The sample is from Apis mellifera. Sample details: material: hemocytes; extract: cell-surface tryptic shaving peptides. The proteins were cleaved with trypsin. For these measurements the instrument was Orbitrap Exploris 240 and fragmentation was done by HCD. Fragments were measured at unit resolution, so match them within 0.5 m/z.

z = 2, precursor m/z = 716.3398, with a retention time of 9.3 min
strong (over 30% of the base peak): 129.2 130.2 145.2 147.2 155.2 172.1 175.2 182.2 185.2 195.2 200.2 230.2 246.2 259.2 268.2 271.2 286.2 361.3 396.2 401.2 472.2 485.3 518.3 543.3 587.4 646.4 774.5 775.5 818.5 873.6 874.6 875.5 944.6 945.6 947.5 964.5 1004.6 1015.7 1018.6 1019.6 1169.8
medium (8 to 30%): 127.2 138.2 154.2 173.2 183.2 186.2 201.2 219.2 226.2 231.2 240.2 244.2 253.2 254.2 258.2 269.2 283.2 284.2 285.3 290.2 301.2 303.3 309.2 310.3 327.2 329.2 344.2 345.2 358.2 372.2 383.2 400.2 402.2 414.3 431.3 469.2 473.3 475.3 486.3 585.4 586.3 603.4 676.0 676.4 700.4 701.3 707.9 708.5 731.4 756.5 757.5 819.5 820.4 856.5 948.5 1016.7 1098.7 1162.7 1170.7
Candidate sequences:
- [Acetyl]-AATQAESQQNDVK 99%
PTMs: acetylation on the N-terminus
Elemental formula: C57H94N18O25
Precursor mass error: +0.9 ppm
Ion assignments:
y1-H2O 129.2
y1 147.2
b2 185.2
y2 246.2
a3 258.2
b3-H2O 268.2
b3 286.2
y3-NH3 344.2
y3 361.3
b4-H2O 396.2
b4 414.3
y4 475.3
b5 485.3
y5-H2O 585.4
y5 603.4
b7 701.3
y6 731.4
y7 818.5
y7 isotope 819.5
y8 947.5
y8 isotope 948.5
y9 1018.6
y9 isotope 1019.6